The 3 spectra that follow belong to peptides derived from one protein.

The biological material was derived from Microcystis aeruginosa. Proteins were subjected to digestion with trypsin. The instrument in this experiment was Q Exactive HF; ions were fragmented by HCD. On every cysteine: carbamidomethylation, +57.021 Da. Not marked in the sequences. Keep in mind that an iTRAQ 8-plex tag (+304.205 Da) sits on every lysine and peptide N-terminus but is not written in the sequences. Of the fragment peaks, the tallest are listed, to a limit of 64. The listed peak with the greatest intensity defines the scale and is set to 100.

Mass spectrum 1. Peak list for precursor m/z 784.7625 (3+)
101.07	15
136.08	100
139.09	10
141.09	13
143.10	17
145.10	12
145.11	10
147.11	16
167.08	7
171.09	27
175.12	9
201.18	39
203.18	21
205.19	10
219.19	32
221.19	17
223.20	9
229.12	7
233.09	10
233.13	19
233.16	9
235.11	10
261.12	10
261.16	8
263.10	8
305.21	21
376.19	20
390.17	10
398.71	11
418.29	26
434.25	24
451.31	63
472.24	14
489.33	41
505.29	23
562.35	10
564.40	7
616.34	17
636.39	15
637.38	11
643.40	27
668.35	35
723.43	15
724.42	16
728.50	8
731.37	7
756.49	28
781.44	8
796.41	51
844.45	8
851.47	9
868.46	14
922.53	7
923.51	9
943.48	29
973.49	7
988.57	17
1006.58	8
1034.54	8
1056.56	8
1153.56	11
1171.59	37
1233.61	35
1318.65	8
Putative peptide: LAPGIYSIPYELDQEIAR (prob. 99%)
Marked peaks:
ion	m/z
y1	175.12
y5	616.34
y6	731.37
y7	844.45
y8	973.49
y10	1233.61
b1	418.29
b2	489.33
b4	643.40
b5	756.49
b7	1006.58
b7-H2O	988.57
a5	728.50
PYE internal	390.17
Imm-Q	101.07
Imm-Y	136.08
Probably co-isolated: EAYQFIDFLAQSGQK [z=3] - y1 451.31, b2 505.29, y3 636.39, b3 668.35, y4 723.43, b4 796.41, b5 943.48, b6 1056.56, b7 1171.59, b8 1318.65

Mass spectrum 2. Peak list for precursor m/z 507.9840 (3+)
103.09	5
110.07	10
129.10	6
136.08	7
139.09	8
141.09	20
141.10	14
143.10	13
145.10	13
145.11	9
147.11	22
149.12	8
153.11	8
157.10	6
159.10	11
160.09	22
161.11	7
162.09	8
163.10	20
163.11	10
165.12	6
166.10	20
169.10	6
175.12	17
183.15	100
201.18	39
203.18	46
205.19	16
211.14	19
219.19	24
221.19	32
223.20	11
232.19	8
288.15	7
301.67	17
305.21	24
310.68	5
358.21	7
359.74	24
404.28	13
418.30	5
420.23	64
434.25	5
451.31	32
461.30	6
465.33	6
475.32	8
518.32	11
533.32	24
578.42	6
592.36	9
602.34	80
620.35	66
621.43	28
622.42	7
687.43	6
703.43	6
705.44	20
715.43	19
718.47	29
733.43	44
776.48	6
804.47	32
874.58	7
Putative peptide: DISLAPIGK (prob. 99%)
Marked peaks:
ion	m/z
y1	451.31
y4	718.47
y4++	359.74
b1	420.23
b2	533.32
b3	620.35
b4	733.43
b5	804.47
b3-H2O	602.34
b4-H2O	715.43
a3	592.36
a4	705.44
tag ion	305.21

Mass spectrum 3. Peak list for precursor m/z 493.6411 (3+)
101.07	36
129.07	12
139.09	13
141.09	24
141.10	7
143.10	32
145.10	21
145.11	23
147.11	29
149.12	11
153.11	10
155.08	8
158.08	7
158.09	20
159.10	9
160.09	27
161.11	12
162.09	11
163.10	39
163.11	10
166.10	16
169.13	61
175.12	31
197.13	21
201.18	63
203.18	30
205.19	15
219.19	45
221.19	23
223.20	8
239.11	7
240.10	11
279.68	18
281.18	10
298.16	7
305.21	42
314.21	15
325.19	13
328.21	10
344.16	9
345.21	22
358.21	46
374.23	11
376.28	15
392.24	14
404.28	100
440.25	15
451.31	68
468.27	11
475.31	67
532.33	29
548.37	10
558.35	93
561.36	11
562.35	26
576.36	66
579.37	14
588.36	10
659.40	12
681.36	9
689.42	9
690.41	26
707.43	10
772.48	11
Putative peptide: VATPVQQK (prob. 99%)
Marked peaks:
ion	m/z
y1	451.31
y2	579.37
y3	707.43
b1	404.28
b2	475.31
b3	576.36
b5	772.48
y2-H2O	561.36
y2-NH3	562.35
y3-H2O	689.42
y3-NH3	690.41
b3-H2O	558.35
a1	376.28
a3	548.37
PVQ internal	325.19
Imm-Q	101.07
tag ion	305.21

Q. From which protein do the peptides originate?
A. Adenosylhomocysteinase (ahcY, B0JWW0).

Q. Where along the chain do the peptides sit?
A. VATPVQQK (2-9), DISLAPIGK (14-22), LAPGIYSIPYELDQEIAR (380-397).

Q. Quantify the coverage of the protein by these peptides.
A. Of the 425 residues in the protein, the peptides cover 35, or 8%.